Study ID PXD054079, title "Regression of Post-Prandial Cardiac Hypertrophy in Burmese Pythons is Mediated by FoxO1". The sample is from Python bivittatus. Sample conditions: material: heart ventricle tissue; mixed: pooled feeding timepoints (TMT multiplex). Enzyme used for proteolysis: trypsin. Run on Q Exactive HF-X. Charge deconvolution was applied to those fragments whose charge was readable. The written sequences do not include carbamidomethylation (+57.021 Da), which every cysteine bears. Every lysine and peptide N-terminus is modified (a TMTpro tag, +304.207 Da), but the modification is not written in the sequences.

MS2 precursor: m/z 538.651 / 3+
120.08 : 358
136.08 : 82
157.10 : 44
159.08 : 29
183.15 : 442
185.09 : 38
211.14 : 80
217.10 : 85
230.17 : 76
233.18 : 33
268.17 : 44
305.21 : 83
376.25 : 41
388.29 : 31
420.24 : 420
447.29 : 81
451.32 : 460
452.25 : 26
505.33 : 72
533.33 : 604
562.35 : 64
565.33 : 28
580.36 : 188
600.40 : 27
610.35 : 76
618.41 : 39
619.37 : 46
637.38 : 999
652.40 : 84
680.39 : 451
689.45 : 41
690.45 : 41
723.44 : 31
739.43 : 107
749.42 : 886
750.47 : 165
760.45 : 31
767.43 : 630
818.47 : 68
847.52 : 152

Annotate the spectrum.
y3 637.38; b4-H2O 749.42; b4 767.43; b2 533.33; y1 451.32; b3 680.39; internal PI-CO 183.15; b1 420.24; Imm-F 120.08; y2 580.36; y4 750.47; y5 847.52; a4 739.43; a3 652.40; whole tag 305.21; internal PI 211.14; a2 505.33; y2-H2O 562.35; y3-H2O 619.37; internal PIG 268.17; internal SP-CO 157.10; internal SP 185.09

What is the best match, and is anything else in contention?
- DIFSPIGEK | secure, 99%

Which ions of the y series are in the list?
y1, y2, y3, y4 and y5.

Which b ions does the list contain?
b1, b2, b3 and b4.

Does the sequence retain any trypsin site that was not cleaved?
None.

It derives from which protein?
Aminopeptidase (NPEPPS, A0A9F2KV83), residues 637 to 645.